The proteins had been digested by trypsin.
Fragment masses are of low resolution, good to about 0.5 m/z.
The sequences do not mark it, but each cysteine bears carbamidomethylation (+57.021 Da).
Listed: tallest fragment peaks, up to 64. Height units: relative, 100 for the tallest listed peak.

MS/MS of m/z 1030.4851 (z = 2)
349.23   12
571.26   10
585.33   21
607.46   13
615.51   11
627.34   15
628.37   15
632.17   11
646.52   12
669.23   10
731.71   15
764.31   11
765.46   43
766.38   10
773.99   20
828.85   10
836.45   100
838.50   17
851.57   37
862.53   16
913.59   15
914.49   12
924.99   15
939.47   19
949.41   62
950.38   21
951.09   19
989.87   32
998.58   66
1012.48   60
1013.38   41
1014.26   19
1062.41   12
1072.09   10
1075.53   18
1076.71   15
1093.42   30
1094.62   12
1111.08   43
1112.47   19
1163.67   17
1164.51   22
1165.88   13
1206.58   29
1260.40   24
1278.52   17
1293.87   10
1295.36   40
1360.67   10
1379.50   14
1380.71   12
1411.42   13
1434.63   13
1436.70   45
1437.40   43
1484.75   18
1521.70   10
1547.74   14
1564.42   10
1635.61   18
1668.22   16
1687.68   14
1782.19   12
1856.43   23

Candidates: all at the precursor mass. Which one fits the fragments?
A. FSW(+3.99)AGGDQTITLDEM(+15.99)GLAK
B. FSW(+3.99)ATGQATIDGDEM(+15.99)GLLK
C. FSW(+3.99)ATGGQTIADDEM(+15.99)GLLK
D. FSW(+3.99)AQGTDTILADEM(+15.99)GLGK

It's D: FSW(+3.99)AQGTDTILADEM(+15.99)GLGK. b and y ions matched: 3 for A, 5 for B, 4 for C and 15 for D.

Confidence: 90%
Fragment assignments: {"b7-H2O+": 764.31, "y7+": 765.46, "y7+ 13C": 766.38, "y8+": 836.45, "y17++": 913.59, "y9+": 949.41, "y9+ 13C": 950.38, "b9+": 998.58, "y10+": 1062.41, "b10-H2O+": 1093.42, "y11+": 1163.67, "b11-H2O+": 1206.58, "y12+": 1278.52, "b12+": 1295.36, "y13+": 1379.50, "y14+": 1436.70, "b14-H2O+": 1521.70, "y15-NH3+": 1547.74, "y16+": 1635.61}